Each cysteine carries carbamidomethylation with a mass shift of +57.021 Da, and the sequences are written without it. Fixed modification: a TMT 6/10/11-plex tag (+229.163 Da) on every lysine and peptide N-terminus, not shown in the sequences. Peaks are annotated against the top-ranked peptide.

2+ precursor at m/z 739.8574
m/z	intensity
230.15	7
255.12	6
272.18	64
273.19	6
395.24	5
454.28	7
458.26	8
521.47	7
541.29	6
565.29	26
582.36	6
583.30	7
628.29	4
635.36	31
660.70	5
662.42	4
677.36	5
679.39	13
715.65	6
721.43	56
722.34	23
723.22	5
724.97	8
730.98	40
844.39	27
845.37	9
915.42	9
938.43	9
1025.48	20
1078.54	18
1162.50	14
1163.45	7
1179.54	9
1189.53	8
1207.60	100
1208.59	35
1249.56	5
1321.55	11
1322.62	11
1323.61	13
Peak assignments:
  255.12 y2-NH3
  272.18 y2
  454.28 b2
  458.26 b7++
  541.29 b3
  628.29 b4
  635.36 y5
  730.98 precursor-H2O++
  844.39 b6
  845.37 b6 isotope
  915.42 b7
  938.43 y8
  1025.48 y9
  1078.54 b8
  1162.50 y10
  1163.45 y10 isotope
  1179.54 a9
  1189.53 b9-H2O
  1207.60 b9
  1208.59 b9 isotope
Interpretation: SHSSSEAYEPR (prob. 99%)
Modifications: only the fixed ones | Formula: C59[13C]4H96N17[15N]O23 | Monoisotopic mass: 1477.7000 Da | Bonds covered: 8 of 10 | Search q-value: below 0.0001 | Taxon: Homo sapiens | Order not shown by the fragments: S5-E6, P10-R11

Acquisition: This one is from Homo sapiens. Digestion enzyme: trypsin. Tandem mass spectra were obtained on Orbitrap Fusion by means of CID fragmentation. Fragment tolerance: 0.5 m/z.